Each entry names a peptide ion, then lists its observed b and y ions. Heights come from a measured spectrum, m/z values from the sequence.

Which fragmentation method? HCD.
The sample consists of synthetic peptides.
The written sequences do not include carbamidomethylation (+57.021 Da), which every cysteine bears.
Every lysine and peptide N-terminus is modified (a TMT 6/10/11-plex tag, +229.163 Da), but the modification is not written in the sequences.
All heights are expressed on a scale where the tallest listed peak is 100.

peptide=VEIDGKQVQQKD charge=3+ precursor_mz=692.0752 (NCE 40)
686.392, 100 b4
694.917, 58 y8 2+
458.281, 50 b2
329.239, 32 b1
491.303, 25 y2
619.361, 23 y3
747.420, 23 y4
614.869, 22 b7 2+
846.488, 20 y5
728.432, 18 b9 2+
873.494, 18 y11 2+
550.839, 17 b6 2+
571.365, 15 b3
792.461, 13 b10 2+
664.403, 10 b8 2+
808.972, 10 y10 2+
974.547, 10 y6
743.414, 5 b5
752.430, 5 y9 2+
134.045, 3 y1

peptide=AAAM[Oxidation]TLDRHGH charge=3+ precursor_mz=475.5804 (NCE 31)
156.077, 100 y1
635.332, 77 b10 2+
443.282, 71 b3
621.285, 53 y5
213.098, 37 y2
253.633, 31 y4 2+
734.369, 23 y6
538.292, 22 b8 2+
590.317, 21 b4
606.821, 19 b9 2+
835.417, 19 y7
691.365, 17 b5
372.244, 16 b2
367.688, 12 y6 2+
350.157, 11 y3
418.212, 11 y7 2+
919.476, 8 b7
311.146, 5 y5 2+
301.207, 4 b1
491.730, 3 y8 2+

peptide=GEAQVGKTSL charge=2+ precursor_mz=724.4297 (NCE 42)
615.330, 100 b4
416.234, 70 b2
487.271, 43 b3
734.461, 42 y5
714.398, 36 b5
287.192, 26 b1
564.843, 25 b7 2+
833.529, 19 y6
771.420, 16 b6
677.440, 10 y4
1032.625, 9 y8
658.882, 8 b9 2+
961.588, 7 y7
1161.668, 3 y9
219.134, 2 y2

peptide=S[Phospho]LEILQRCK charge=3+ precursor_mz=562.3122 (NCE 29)
523.821, 100 y6 2+
644.884, 52 y8 2+
376.276, 42 y1
467.279, 41 y5 2+
639.295, 29 b3
397.169, 27 b1
752.379, 23 b4
588.342, 18 y7 2+
410.737, 12 y4 2+
575.315, 11 b7 2+
865.463, 11 b5
346.707, 9 y3 2+
655.331, 5 b8 2+

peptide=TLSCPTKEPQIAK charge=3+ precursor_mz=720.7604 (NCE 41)
785.508, 100 y5
376.276, 52 y1
447.313, 47 y2
331.218, 40 b1
560.397, 32 y3
688.386, 32 b8 2+
691.365, 30 b4
531.334, 29 b3
444.302, 26 b2
623.865, 24 b7 2+
735.458, 23 y9 2+
800.942, 20 b10 2+
815.474, 7 y10 2+
858.990, 7 y11 2+
914.551, 7 y6
915.532, 7 y12 2+
857.484, 5 b11 2+

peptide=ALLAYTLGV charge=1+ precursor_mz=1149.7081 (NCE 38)
414.291, 100 b2
527.375, 88 b3
598.413, 72 b4
301.207, 68 b1
761.476, 20 b5
862.524, 9 b6

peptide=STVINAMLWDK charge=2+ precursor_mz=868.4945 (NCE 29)
376.276, 100 y1
517.318, 34 b3
630.402, 30 b4
677.382, 23 y3
491.303, 20 y2
815.482, 17 b6
790.466, 16 y4
1360.713, 16 b10
418.250, 15 b2
317.202, 14 b1
744.445, 14 b5
1106.587, 14 y7
946.523, 13 b7
1059.607, 13 b8
921.507, 11 y5
1219.671, 9 y8
992.544, 6 y6
1245.686, 4 b9
1318.739, 3 y9
1419.787, 2 y10

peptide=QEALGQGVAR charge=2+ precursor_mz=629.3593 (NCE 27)
175.119, 100 y1
487.271, 98 b2
771.447, 87 y8
358.229, 80 b1
671.393, 61 b4
900.490, 53 y9
1083.600, 48 b9
587.326, 37 y6
856.473, 36 b6
558.308, 35 b3
1012.562, 32 b8
913.494, 28 b7
700.410, 22 y7
246.156, 16 y2
402.246, 16 y4
728.414, 13 b5

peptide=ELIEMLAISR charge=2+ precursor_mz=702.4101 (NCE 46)
714.424, 100 b4
359.213, 63 b1
175.119, 51 y1
845.464, 50 b5
472.297, 48 b2
585.381, 35 b3
690.397, 17 y6
958.548, 13 b6
262.151, 12 y2
1045.607, 10 y9
446.272, 9 y4
819.439, 8 y7
932.523, 7 y8
375.235, 5 y3
559.356, 5 y5
1029.585, 5 b7
410.223, 1 y7 2+

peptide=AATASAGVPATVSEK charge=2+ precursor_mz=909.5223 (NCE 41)
759.420, 100 b7
960.556, 76 y7
858.488, 47 b8
301.207, 40 b1
376.276, 39 y1
592.350, 39 y3
473.292, 38 b3
372.244, 35 b2
631.361, 33 b5
544.329, 32 b4
702.398, 28 b6
505.318, 16 y2
691.419, 13 y4
792.466, 12 y5
1116.646, 8 y9
1187.683, 6 y10
863.504, 4 y6
1274.715, 4 y11
1059.625, 3 y8
1345.752, 3 y12
1026.578, 2 b10
1127.626, 2 b11
1446.800, 1 y13

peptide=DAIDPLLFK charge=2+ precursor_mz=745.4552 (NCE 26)
644.345, 100 b4
846.565, 90 y5
529.318, 13 b3
961.592, 12 y6
376.276, 10 y1
523.344, 10 y2
345.197, 8 b1
416.234, 7 b2
967.566, 7 b7
636.428, 6 y3
1074.676, 5 y7
1114.635, 5 b8
1145.713, 5 y8
854.482, 4 b6
741.398, 1 b5
749.512, 1 y4

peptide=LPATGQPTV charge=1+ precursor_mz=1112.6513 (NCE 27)
797.472, 100 b6
770.404, 76 y8
343.254, 36 b1
612.392, 18 b4
511.344, 13 b3
669.413, 12 b5
316.187, 8 y3
995.572, 8 b8
440.307, 2 b2
602.314, 2 y6
894.525, 2 b7
444.245, 1 y4

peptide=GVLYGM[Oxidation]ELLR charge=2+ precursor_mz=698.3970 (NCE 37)
175.119, 100 y1
499.344, 91 b3
719.429, 77 b5
386.260, 72 b2
662.407, 64 b4
401.287, 46 y3
287.192, 42 b1
995.507, 35 b7
530.330, 25 y4
866.464, 13 b6
288.203, 12 y2
1108.591, 12 b8
1010.534, 7 y8
734.387, 6 y6
897.450, 6 y7
1109.602, 4 y9
1221.675, 4 b9
677.365, 3 y5